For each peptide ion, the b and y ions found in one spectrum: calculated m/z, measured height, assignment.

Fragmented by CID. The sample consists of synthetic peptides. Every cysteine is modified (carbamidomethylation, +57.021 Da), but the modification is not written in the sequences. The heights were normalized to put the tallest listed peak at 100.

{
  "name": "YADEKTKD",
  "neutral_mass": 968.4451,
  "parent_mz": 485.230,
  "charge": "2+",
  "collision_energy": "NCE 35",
  "mz": [235.108,262.140,310.666,350.135,363.187,368.180,403.698,418.711,479.177,491.282,620.325,708.320,735.352,806.389,836.415],
  "i": [53,8,6,22,16,27,24,35,14,4,27,10,100,37,6],
  "label": ["b2","y2","y5++","b3","y3","y6++","y7++","b7++","b4","y4","y5","b6","y6","y7","b7"]
}

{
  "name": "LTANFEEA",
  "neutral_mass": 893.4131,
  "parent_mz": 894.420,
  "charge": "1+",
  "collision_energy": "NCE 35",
  "mz": [400.219,495.209,547.287,609.251,676.330,680.289,781.336,805.373],
  "i": [9,9,33,9,58,23,8,100],
  "label": ["b4","y4","b5","y5","b6","y6","y7","b7"]
}

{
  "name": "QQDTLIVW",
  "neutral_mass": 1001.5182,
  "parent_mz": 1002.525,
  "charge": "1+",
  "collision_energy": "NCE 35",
  "mz": [372.151,473.199,586.283,699.367,746.408,798.436,874.467],
  "i": [6,3,13,53,2,100,2],
  "label": ["b3","b4","b5","b6","y6","b7","y7"]
}

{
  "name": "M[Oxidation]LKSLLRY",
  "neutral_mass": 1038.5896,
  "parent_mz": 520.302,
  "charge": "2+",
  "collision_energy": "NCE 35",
  "mz": [182.081,261.127,338.182,389.222,390.242,429.765,446.784,451.266,476.254,564.350,589.338,651.382,702.422,779.477,858.523,892.561],
  "i": [7,11,15,7,28,33,6,19,4,17,4,100,4,44,4,4],
  "label": ["y1","b2","y2","b3","y6++","b7++","y7++","y3","b4","y4","b5","y5","b6","y6","b7","y7"]
}

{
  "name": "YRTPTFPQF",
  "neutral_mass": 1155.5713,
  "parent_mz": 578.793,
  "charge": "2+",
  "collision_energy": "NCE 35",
  "mz": [294.145,320.172,391.198,421.219,432.224,496.253,538.266,619.320,736.366,766.388,837.414,863.441,991.500],
  "i": [2,6,70,5,5,52,7,8,5,100,7,2,11],
  "label": ["y2","b2","y3","b3","b7++","b8++","y4","b5","y6","b6","y7","b7","b8"]
}

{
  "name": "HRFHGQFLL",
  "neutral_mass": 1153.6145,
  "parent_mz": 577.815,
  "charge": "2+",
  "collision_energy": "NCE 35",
  "mz": [245.186,294.167,382.191,392.254,441.236,455.725,509.285,512.267,520.313,635.316,714.393,763.375,861.462,910.443,1017.563],
  "i": [2,6,12,2,16,59,1,100,2,2,4,9,5,4,1],
  "label": ["y2","b2","b6++","y3","b3","b7++","y8++","b8++","y4","b5","y6","b6","y7","b7","y8"]
}

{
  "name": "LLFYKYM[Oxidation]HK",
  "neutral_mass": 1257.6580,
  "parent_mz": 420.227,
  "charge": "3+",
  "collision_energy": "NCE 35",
  "mz": [227.175,414.736,443.218,516.752,573.294],
  "i": [11,2,4,100,11],
  "label": ["b2","b6++","y6++","y7++","y8++"]
}

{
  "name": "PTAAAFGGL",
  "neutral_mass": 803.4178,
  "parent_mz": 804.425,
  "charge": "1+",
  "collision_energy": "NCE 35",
  "mz": [246.145,270.145,341.182,393.213,412.219,464.250,535.287,559.287,606.325,616.309,673.330,707.372],
  "i": [3,7,23,8,45,15,11,100,15,32,51,4],
  "label": ["y3","b3","b4","y4","b5","y5","y6","b6","y7","b7","b8","y8"]
}

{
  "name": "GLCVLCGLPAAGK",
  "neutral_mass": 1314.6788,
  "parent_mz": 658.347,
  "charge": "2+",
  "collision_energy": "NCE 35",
  "mz": [204.134,275.171,331.143,346.208,430.212,443.261,543.296,556.345,573.294,613.367,703.327,760.348,773.397,873.432,886.482,970.485,985.550,1041.522,1112.559,1145.581,1169.581],
  "i": [8,6,11,2,10,100,27,8,33,36,23,8,55,75,40,2,14,7,26,1,3],
  "label": ["y2","y3","b3","y4","b4","y5","b5","y6","y11++","y7","b6","b7","y8","b8","y9","b9","y10","b10","b11","y11","b12"]
}

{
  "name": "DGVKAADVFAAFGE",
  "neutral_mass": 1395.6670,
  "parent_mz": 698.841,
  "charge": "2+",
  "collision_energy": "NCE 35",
  "mz": [205.082,272.124,329.164,352.150,400.219,423.187,452.232,471.256,487.751,494.225,523.269,542.293,563.282,596.803,612.817,625.314,641.293,657.320,740.361,756.389,855.388,903.457,926.425,974.494,997.463,1045.531,1125.557,1192.600,1249.621],
  "i": [3,2,1,28,2,12,7,7,47,27,100,11,4,55,3,40,49,10,8,47,7,37,9,29,5,89,4,15,3],
  "label": ["y2","b3","b7++","y3","b4","y4","b9++","b5","b10++","y5","b11++","b6","y11++","b12++","y12++","b13++","y6","b7","y7","b8","y8","b9","y9","b10","y10","b11","y11","b12","b13"]
}

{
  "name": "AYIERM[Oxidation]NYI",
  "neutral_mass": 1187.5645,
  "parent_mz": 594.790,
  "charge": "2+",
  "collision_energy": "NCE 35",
  "mz": [235.108,295.165,348.192,447.711,477.234,477.739,529.242,556.244,559.271,633.336,712.345,780.371,841.387,894.414,954.471,1057.477],
  "i": [5,4,3,3,2,14,100,1,1,2,5,3,9,10,9,5],
  "label": ["b2","y2","b3","b7++","b4","y7++","b8++","y4","y8++","b5","y5","b6","y6","b7","y7","b8"]
}

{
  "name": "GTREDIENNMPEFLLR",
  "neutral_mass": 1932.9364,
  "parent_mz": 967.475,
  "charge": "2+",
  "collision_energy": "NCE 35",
  "mz": [315.178,401.287,444.220,515.233,548.355,559.247,567.292,629.280,672.331,677.398,688.356,693.801,745.869,767.336,774.451,801.374,810.390,823.878,880.420,888.441,905.491,915.417,938.965,1019.534,1029.460,1133.577,1160.500,1257.553,1262.620,1375.704,1386.595,1490.731,1533.664,1619.773,1646.748,1759.832],
  "i": [8,8,8,4,50,69,8,8,19,12,12,12,8,35,58,65,12,19,19,23,62,38,31,15,27,65,31,15,27,100,46,15,12,15,12,31],
  "label": ["b3","y3","b4","b9++","y4","b5","y9++","b11++","b6","y5","y11++","b12++","y12++","b13++","y6","b7","y13++","b14++","b15++","y14++","y7","b8","y15++","y8","b9","y9","b10","b11","y10","y11","b12","y12","b13","y13","b14","b15"]
}

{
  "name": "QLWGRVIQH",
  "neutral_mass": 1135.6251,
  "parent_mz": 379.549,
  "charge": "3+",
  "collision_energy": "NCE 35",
  "mz": [156.077,355.209,370.714,397.219,448.248],
  "i": [12,100,6,12,100],
  "label": ["y1","y6++","b6++","y3","y7++"]
}

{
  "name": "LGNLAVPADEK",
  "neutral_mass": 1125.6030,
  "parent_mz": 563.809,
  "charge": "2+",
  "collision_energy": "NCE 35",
  "mz": [171.113,276.155,285.156,391.182,398.240,462.219,469.277,478.756,507.267,559.272,568.345,658.341,665.398,729.378,736.435,842.462,851.462,956.505,980.505,1013.526],
  "i": [1,14,23,6,33,3,38,12,3,38,6,80,1,100,2,10,14,5,4,2],
  "label": ["b2","y2","b3","y3","b4","y4","b5","y9++","y10++","y5","b6","y6","b7","y7","b8","y8","b9","y9","b10","y10"]
}